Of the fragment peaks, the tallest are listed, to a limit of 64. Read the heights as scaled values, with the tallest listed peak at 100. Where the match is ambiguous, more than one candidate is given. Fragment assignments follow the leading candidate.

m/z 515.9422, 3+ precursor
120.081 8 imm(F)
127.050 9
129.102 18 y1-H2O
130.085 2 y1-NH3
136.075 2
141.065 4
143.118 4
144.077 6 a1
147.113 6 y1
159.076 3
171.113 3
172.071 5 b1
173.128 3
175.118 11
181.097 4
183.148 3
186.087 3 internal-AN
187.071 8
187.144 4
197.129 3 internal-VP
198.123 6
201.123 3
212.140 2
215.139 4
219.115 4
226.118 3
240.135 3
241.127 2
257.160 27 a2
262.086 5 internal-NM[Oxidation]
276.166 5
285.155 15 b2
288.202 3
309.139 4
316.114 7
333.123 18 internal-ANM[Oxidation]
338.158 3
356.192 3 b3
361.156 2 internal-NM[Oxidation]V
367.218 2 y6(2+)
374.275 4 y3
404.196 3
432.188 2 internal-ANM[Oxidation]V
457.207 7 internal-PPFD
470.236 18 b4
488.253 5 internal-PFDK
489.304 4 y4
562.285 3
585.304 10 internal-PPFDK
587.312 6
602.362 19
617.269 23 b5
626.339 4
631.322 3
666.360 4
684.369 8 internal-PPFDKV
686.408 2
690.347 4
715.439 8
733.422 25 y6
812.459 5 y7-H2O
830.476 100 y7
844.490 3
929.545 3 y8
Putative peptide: [Carbamidomethyl]-NIANM[Oxidation]VPPFDKVK, probability 90%
Elemental formula: C69H112N18O20S
Monoisotopic mass: 1544.8021 Da
Intensity explained: 67%
Backbone bonds with an ion: 10 of 12
Observed mass: 1544.805 Da
Order taken from the database: P8-F9, K11-V12

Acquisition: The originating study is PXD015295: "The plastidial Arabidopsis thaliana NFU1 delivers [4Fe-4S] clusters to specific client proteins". Origin (species): Arabidopsis thaliana. Recorded for this sample: material: seedlings; time: 14 days; extract: anti-GFP co-immunoprecipitate. The proteins were cleaved with trypsin. The peptides were measured on Q Exactive. Fragment m/z values are singly charged equivalents where a charge could be assigned, and as recorded otherwise.